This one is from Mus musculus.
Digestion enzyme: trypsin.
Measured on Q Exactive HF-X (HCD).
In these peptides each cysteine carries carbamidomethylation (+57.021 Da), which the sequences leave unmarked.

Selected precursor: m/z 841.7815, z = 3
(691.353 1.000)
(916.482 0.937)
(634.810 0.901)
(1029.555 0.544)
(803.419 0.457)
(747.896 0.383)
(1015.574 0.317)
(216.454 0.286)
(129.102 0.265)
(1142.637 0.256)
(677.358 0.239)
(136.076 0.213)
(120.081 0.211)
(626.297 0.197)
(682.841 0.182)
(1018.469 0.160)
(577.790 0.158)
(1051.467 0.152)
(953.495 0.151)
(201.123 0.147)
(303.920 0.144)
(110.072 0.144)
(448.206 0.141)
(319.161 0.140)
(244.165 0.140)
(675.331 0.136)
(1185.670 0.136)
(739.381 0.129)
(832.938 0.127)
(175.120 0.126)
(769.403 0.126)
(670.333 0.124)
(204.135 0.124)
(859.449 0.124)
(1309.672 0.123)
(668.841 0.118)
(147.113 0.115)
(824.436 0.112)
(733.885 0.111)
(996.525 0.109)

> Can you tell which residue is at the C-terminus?
Lysine, i.e. K.

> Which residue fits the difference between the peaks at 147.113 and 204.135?
The peaks are 57.022 apart, matching glycine (G) with residue mass 57.021.

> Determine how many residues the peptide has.
23 amino acid residues.

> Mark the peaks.
147.113 y1 +K
204.135 y2 +G
319.161 y3 +N[Deamidated]
448.206 y4 +E
675.331 y6 +NI
859.449 y8 +AI
916.482 y9 +G
1029.555 y10 +I
1142.637 y11 +L
953.495 b8
577.790 b10^2 +SN
634.810 b11^2 +N
691.353 b12^2 +L
747.896 b13^2 +L
129.102 y1-18
626.297 b11-17^2
682.841 b12-17^2
739.381 b13-17^2
824.436 b15-17^2
201.123 IS internal
110.072 immonium H
120.081 immonium F

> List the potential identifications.
1. FRGHLDNISNNLLIGAINIEN[Deamidated]GK, probability 99%

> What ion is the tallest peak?
m/z 691.353 is assigned as b12^2, that is, the first 12 residues (FRGHLDNISNNL), charge 2+.